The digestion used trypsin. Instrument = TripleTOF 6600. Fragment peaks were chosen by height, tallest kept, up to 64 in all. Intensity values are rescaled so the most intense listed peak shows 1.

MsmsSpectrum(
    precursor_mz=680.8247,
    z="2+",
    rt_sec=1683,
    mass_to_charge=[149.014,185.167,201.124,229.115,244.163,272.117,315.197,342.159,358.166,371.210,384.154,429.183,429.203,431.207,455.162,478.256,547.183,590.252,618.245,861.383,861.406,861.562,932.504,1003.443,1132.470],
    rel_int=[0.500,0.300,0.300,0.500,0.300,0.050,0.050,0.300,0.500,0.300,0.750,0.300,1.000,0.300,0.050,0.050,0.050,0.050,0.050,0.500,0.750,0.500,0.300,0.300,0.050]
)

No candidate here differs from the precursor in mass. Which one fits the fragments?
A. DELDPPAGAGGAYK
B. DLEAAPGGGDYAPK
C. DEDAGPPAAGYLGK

B, peptide DLEAAPGGGDYAPK. Totals of matched b and y ions: 1 for A, 8 for B and 0 for C.

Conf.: confident, 99%
Fragment matches: 201.124: a2, 229.115: b2, 244.163: y2, 272.117: internal EAA, 315.197: y3, 358.166: b3, 384.154: internal PGGGD, 429.203: b4, 431.207: y9^2, 478.256: y4, 861.406: y9, 1003.443: y11